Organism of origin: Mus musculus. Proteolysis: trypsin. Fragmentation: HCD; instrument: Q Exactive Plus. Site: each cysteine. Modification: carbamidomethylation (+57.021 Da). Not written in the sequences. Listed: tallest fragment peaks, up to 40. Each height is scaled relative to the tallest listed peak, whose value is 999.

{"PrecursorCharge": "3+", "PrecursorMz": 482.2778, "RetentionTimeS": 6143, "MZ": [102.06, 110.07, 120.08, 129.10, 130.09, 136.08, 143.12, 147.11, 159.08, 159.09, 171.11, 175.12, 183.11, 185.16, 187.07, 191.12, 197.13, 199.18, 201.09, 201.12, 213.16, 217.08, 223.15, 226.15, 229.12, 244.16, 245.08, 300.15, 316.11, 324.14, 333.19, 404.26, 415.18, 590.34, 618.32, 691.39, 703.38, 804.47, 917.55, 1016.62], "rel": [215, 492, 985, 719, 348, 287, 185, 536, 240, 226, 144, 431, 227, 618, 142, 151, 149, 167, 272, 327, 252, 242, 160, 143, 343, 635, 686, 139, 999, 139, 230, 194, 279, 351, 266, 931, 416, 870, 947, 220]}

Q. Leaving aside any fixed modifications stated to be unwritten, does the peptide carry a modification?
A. No, there is none to report.

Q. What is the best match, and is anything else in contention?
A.
* IDEAVLITWTKR [secure]

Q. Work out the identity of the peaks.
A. 102.06: immonium E; 159.09: immonium W; 175.12: y1; 201.12: a2; 229.12: b2; 300.15: internal EAV; 316.11: internal DEA; 404.26: y3; 415.18: internal DEAV; 590.34: y4; 691.39: y5; 804.47: y6; 917.55: y7; 1016.62: y8

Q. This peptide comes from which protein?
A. Hexokinase-1 (Hk1, P17710), residues 219 to 230.

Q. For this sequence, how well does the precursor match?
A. Computed m/z 482.2768, giving +2.1 ppm error.

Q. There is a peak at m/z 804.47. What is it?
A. The peak at m/z 804.47 is the ion y6, which here means the last 6 residues (ITWTKR), charge 1+.

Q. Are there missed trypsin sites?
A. 1, after K11.